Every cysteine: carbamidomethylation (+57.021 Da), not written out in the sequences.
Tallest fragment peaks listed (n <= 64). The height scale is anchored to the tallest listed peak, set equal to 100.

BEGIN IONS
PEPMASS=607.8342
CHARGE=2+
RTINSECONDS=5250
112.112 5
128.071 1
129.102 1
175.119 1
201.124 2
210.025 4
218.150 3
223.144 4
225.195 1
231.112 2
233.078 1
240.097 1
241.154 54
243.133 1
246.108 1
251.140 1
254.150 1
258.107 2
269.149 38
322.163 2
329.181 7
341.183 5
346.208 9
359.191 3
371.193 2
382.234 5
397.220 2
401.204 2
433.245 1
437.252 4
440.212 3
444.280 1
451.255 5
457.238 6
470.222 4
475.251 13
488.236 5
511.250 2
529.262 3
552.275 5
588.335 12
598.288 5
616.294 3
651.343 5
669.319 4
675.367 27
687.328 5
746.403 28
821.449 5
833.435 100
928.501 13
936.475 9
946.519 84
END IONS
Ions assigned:
218.150: y2 +AK
346.208: y3 +Q
475.251: y4 +E
588.335: y5 +L
675.367: y6 +S
746.403: y7 +A
833.435: y8 +S
946.519: y9 +L
269.149: b2 +[Delta:H(2)C(2)]-EL
382.234: b3 +L
129.102: y1-H2O
201.124: y2-NH3
329.181: y3-NH3
457.238: y4-H2O
928.501: y9-H2O
251.140: b2-H2O
451.255: b4-H2O
128.071: a1
241.154: a2
240.097: internal EQ-H2O
243.133: internal LE
246.108: internal SAS
258.107: internal EQ
359.191: internal LSAS
371.193: internal LEQ
401.204: internal ASLE
Leading candidate: [Delta:H(2)C(2)]-ELLSASLEQAK (0.85); or something unlisted (0.15)
Modifications: an acetaldehyde adduct on the N-terminus | Monoisotopic mass: 1213.6554 Da | Matched intensity: 82% | Bond coverage: 8 of 10 | Protein's organism: Chlamydomonas reinhardtii | Observed mass: 1213.654 Da | Stretches of unproven order: E1-L2, A10-K11

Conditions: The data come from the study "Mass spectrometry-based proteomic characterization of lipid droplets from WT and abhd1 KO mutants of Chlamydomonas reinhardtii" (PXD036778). The biological source of the sample is Chlamydomonas reinhardtii. Lipid droplets isolated by sucrose gradient flotation from French-press lysed N-starved cells, detergent and salt washed, trypsin digested, nanoLC-MS/MS on Q Exactive HF, label-free. Sample conditions: material: isolated lipid droplets; treatment: nitrogen starvation; genotype: abhd1-1 knockout. The enzyme used for digestion was trypsin. Acquisition instrument: Q Exactive HF.